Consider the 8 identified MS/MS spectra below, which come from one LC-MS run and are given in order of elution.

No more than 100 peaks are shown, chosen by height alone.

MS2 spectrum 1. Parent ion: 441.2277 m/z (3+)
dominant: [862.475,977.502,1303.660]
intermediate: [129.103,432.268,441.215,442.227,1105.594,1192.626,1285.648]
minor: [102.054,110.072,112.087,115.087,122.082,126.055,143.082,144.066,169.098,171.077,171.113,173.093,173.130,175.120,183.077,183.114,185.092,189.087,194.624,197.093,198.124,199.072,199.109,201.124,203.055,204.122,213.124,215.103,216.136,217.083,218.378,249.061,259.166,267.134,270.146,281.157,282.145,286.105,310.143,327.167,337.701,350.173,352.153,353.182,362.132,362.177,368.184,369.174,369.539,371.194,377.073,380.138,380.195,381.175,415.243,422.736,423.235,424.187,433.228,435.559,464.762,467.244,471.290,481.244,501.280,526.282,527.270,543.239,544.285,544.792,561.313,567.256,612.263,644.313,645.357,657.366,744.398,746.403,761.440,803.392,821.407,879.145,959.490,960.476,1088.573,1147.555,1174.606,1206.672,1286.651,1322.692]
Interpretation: ESKDTSLETRR [99%]
PTMs: none; Theoretical neutral mass: 1320.6634 Da; From protein: Bifunctional purine biosynthesis protein ATIC (ATIC, P31939); Order not shown by the fragments: T5-S6, T9-R10
Marked peaks: 977.502 y8; 862.475 y7; 1192.626 y10; 432.268 y3; 1105.594 y9; 435.559 prec-NH3+++; 175.120 y1; 1088.573 y9-NH3; 544.285 y4-NH3; 959.490 y8-H2O; 102.054 a1; 189.087 a2; 1147.555 b10; 423.235 y7-NH3++; 216.136 internal SK; 112.087 R-NH3 immonium; 415.243 y3-NH3; 199.072 b2-H2O; 744.398 y6-NH3; 657.366 y5-NH3; 422.736 y7-H2O++; 217.083 b2; 201.124 internal SL; 960.476 y8-NH3; 198.124 internal SK-H2O; 1174.606 y10-H2O; 173.093 b3++; 173.130 internal SL-CO; 337.701 y5++; 561.313 y4; 183.114 internal SL-H2O; 327.167 b3-H2O; 281.157 y4++; 543.239 b5-H2O

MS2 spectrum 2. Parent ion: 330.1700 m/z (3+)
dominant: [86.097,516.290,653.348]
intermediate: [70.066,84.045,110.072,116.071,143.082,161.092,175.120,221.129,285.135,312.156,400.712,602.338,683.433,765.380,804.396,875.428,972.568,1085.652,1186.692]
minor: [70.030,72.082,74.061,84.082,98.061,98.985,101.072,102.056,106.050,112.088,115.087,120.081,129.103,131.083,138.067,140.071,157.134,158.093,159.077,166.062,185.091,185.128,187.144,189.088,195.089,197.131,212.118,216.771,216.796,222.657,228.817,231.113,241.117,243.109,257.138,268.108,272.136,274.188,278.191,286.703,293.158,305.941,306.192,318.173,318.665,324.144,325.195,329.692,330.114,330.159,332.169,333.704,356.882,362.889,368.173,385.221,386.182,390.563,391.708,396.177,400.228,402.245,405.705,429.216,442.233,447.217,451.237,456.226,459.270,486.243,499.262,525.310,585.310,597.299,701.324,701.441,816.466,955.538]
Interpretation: STFHGGQVR [99%]
PTMs: none; Theoretical neutral mass: 987.4886 Da; From protein: MAP/microtubule affinity-regulating kinase 4 (MARK4, Q96L34); Order not shown by the fragments: none
Marked peaks: 653.348 y6; 516.290 y5; 110.072 H immonium; 285.135 internal FH; 175.120 y1; 161.092 a2; 84.045 Q-NH3 immonium; 400.712 y7++; 459.270 y4; 499.262 y5-NH3; 451.237 y8++; 189.088 b2; 120.081 F immonium; 74.061 T immonium; 257.138 internal FH-CO; 112.088 R-NH3 immonium; 72.082 V immonium; 274.188 y2; 386.182 internal TFH; 158.093 y1-NH3; 385.221 y3-NH3; 318.665 y6-NH3++; 195.089 internal HG; 368.173 internal TFH-H2O; 101.072 Q immonium; 243.109 internal GGQ; 402.245 y3
Further peaks fit a co-eluting peptide: ETIRDEKIRR [z=4] - 701.441 y5; 816.466 y6; 972.568 y7; 1085.652 y8

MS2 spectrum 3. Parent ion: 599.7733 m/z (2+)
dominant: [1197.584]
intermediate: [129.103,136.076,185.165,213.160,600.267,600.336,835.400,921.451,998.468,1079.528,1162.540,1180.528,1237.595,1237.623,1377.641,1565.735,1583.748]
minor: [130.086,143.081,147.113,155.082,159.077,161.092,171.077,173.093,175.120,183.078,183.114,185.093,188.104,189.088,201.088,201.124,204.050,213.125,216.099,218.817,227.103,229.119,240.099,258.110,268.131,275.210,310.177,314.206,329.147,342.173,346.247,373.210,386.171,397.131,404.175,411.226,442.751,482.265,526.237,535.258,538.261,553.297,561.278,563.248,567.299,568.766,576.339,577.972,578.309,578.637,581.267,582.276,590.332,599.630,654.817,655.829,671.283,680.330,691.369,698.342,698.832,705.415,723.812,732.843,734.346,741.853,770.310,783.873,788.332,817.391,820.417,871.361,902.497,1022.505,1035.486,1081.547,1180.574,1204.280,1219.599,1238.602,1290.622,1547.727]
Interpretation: EAYTDHATYK [99%]
PTMs: none; Theoretical neutral mass: 1197.5302 Da; From protein: Plexin-B2 (PLXNB2, O15031); Order not shown by the fragments: D5-H6
Marked peaks: 998.468 y8; 129.103 y1-H2O; 136.076 Y immonium; 835.400 y7; 734.346 y6; 147.113 y1; 130.086 y1-NH3; 173.093 a2; 871.361 b8-H2O; 482.265 y4; 183.078 b2-H2O; 201.088 b2; 310.177 y2; 535.258 y9++; 817.391 y7-H2O; 770.310 b7-H2O; 788.332 b7; 411.226 y3

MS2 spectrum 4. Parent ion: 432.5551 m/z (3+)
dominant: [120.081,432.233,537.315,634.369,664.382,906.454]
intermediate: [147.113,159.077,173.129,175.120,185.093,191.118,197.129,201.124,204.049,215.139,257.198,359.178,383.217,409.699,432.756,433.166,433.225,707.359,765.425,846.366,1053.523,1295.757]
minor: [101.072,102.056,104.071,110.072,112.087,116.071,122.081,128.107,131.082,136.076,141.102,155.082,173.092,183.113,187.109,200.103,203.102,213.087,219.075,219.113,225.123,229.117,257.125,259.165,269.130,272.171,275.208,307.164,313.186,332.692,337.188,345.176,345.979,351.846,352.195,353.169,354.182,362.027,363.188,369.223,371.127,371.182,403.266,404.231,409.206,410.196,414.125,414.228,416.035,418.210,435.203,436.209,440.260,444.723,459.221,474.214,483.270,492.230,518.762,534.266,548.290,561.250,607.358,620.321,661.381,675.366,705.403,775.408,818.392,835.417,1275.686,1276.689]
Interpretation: EIFAQSKESEK [99%]
PTMs: none; Theoretical neutral mass: 1294.6405 Da; From protein: Myosin-10 (MYH10, P35580); Order not shown by the fragments: E1-I2, S9-E10
Marked peaks: 120.081 F immonium; 906.454 y8; 1053.523 y9; 707.359 y6; 215.139 a2; 409.699 y7-NH3++; 147.113 y1; 409.206 y7-H2O++; 835.417 y7; 418.210 y7++; 102.056 a1; 101.072 Q immonium; 818.392 y7-NH3; 620.321 y5; 492.230 y4; 225.123 b2-H2O; 351.846 y9+++; 363.188 y3; 173.092 y3-H2O++; 354.182 y6++; 410.196 y7-NH3++ M+1; 444.723 y8-H2O++; 345.176 y3-H2O

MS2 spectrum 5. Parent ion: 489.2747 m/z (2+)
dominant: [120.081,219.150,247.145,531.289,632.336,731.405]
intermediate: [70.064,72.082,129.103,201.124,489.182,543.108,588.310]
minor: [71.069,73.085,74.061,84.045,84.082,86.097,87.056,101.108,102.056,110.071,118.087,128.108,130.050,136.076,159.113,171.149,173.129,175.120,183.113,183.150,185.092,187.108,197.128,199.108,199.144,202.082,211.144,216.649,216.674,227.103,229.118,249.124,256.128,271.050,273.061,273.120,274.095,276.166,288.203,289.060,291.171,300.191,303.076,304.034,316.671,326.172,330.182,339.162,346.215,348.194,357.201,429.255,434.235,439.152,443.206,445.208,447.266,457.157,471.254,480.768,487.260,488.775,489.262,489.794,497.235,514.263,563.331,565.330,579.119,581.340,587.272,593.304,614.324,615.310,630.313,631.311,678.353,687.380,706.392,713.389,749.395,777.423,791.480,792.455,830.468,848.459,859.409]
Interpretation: FVVTPGTTR [99%]
PTMs: none; Theoretical neutral mass: 976.5342 Da; From protein: GPI alpha-1,2-mannosyltransferase 4 (PIGZ, Q86VD9); Order not shown by the fragments: G6-T7
Marked peaks: 731.405 y7; 531.289 y5; 219.150 a2; 120.081 F immonium; 247.145 b2; 632.336 y6; 72.082 V immonium; 201.124 internal VT; 70.064 P immonium; 173.129 internal VT-CO; 514.263 y5-NH3; 830.468 y8; 346.215 b3; 175.120 y1; 713.389 y7-H2O; 434.235 y4; 614.324 y6-H2O; 316.671 y6++; 357.201 y7-H2O++; 199.144 internal VV; 615.310 y6-NH3; 74.061 T immonium; 171.149 internal VV-CO; 276.166 y2; 447.266 b4; 300.191 internal VVT; 199.108 internal TP; 183.113 internal VT-H2O; 73.085 V immonium M+1; 256.128 internal TPG

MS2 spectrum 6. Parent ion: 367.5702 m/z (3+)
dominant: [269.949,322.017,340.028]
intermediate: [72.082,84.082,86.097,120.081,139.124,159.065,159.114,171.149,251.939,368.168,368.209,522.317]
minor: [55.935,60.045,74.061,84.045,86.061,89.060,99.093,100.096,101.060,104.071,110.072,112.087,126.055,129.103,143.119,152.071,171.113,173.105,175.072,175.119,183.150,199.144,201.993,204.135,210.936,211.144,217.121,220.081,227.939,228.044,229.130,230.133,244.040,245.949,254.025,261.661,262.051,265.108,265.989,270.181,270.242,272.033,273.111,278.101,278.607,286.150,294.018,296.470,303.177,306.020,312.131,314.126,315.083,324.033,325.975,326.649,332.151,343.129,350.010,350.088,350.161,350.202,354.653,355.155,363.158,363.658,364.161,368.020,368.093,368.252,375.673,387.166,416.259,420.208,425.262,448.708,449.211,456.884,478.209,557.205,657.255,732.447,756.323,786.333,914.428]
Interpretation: VVAVPLPLHR [95%]
PTMs: none; Theoretical neutral mass: 1099.6866 Da; From protein: Alpha-2-HS-glycoprotein (AHSG, P12763); Order not shown by the fragments: P5-L6, L8-H9
Marked peaks: 72.082 V immonium; 86.097 L/I immonium; 522.317 y4; 171.149 a2; 175.119 y1; 732.447 y6; 199.144 b2; 416.259 y7++; 425.262 y3; 270.181 b3; 261.661 y4++; 112.087 R-NH3 immonium; 110.072 H immonium

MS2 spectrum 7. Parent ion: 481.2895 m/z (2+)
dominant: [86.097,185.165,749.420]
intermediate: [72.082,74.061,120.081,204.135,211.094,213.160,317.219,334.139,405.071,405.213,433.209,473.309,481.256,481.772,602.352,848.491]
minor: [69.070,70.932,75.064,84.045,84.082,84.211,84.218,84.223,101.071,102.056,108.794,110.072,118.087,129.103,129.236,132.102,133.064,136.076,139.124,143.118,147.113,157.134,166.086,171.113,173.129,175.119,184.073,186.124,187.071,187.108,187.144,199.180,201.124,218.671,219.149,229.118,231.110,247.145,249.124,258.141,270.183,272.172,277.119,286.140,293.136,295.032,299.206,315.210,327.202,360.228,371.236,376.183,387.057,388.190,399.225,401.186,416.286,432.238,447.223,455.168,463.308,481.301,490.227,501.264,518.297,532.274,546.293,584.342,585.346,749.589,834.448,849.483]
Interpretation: IVFEGVIGK [99%]
PTMs: none; Theoretical neutral mass: 960.5644 Da; From protein: Neuropilin-2 (NRP2, O60462); Order not shown by the fragments: none
Marked peaks: 86.097 L/I immonium; 749.420 y7; 185.165 a2; 213.160 b2; 317.219 y3; 72.082 V immonium; 473.309 y5; 433.209 internal VFEG; 120.081 F immonium; 602.352 y6; 848.491 y8; 204.135 y2; 334.139 internal FEG; 277.119 internal FE; 129.103 y1-H2O; 286.140 internal EGV; 584.342 y6-H2O; 249.124 internal FE-CO; 546.293 b5; 518.297 a5; 147.113 y1; 84.082 K-NH3 immonium; 219.149 internal VF-CO; 399.225 internal EGVI; 187.108 y2-NH3; 247.145 internal VF; 186.124 y2-H2O; 143.118 internal IG-CO; 416.286 y4; 171.113 internal IG; 102.056 E immonium; 84.045 E-H2O immonium; 270.183 internal GVI; 360.228 b3; 327.202 internal GVIG; 299.206 y3-H2O; 187.071 internal EG; 585.346 y6-H2O M+1

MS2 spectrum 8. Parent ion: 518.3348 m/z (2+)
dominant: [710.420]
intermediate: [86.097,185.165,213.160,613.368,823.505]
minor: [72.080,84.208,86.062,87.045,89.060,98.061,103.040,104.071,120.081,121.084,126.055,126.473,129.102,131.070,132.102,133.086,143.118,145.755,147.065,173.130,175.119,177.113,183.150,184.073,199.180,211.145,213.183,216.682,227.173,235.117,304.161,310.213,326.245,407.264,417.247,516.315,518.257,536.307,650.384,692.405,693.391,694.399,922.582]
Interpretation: LVIPPVLER [99%]
PTMs: none; Theoretical neutral mass: 1034.6488 Da; From protein: Proteasome activator complex subunit 4 (PSME4, Q14997); Order not shown by the fragments: none
Marked peaks: 710.420 y6; 613.368 y5; 213.160 b2; 86.097 L/I immonium; 185.165 a2; 823.505 y7; 72.080 V immonium; 175.119 y1; 693.391 y6-NH3; 211.145 internal IP; 183.150 internal IP-CO; 516.315 y4; 326.245 b3; 417.247 y3; 536.307 internal PPVLE; 922.582 y8; 407.264 internal VIPP; 692.405 y6-H2O; 310.213 internal VIP; 304.161 y2; 694.399 y6-NH3 M+1

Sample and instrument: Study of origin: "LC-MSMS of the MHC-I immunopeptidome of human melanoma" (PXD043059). Sampled organism(s): Homo sapiens. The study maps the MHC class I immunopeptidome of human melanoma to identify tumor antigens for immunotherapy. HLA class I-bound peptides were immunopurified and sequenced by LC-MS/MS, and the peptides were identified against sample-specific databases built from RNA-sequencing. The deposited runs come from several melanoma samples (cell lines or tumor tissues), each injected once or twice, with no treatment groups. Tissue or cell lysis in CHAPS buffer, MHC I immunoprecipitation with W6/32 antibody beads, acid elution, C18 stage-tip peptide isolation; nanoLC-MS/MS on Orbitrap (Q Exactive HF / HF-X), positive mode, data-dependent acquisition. Experimental condition: extract: MHC class I immunoprecipitated peptides. No digest: the peptides were measured without adding a protease.